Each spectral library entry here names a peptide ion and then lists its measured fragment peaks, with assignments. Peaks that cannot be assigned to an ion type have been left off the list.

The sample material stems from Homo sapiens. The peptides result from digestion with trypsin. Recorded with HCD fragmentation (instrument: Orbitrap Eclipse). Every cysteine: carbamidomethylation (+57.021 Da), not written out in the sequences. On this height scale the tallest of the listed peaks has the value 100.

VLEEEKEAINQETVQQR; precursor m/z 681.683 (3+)
```text
175.119:55 <y1>
185.164:100 <a2>
213.159:30 <b2>
435.722:20 <y7-H2O²⁺>
600.280:22 <b5>
631.349:81 <y5>
760.389:86 <y6>
857.413:25 <b7>
888.455:45 <y7>
907.439:25 <y15-NH3²⁺>
915.946:55 <y15²⁺>
928.461:25 <b8>
1002.505:69 <y8>
```
Certainty: 99%